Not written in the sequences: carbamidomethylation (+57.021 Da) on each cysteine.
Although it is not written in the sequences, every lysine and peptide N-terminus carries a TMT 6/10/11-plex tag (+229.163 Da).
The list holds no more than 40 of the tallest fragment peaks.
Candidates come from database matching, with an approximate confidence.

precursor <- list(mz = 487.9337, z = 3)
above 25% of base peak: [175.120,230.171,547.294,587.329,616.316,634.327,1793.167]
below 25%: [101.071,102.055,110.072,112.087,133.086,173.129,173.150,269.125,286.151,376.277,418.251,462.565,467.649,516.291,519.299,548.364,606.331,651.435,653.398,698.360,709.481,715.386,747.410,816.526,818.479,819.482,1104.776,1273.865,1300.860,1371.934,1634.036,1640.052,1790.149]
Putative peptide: STESLQANVQR, firm
PTMs: only the fixed ones; Mass error: +0.5 ppm; Bond coverage: 7 of 10; Precursor neutral mass: 1460.779 Da; Residues whose order the peaks leave open: S1-T2, N8-Q10
Identified fragments: Q immonium 101.071; E immonium 102.055; R-NH3 immonium 112.087; y1 175.120; whole tag 230.171; y2-NH3 286.151; b2 418.251; y4 516.291; a3 519.299; b3 547.294; y5 587.329; a4 606.331; b4-H2O 616.316; b4 634.327; y6-NH3 698.360; y6 715.386; b5 747.410

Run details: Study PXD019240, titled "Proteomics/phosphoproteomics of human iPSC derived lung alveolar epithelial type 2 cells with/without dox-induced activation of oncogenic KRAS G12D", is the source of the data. Derived from Homo sapiens. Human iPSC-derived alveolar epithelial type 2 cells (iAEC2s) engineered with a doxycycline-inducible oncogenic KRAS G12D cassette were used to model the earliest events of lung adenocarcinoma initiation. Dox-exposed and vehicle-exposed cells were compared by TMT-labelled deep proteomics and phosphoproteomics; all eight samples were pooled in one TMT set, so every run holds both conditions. Sample conditions: strain: iPSC line with NKX2-1 GFP and SFTPC tdTomato reporters; material: iPSC-derived alveolar epithelial type 2 cells; genotype: doxycycline-inducible KRAS G12D in AAVS1; extract: whole proteome; tmt mix: doxycycline vs vehicle. Digestion enzyme: trypsin. Spectrometer: Q Exactive HF-X. These are deconvoluted peaks, so an ion of higher charge, the precursor included, can appear at its 1+ m/z.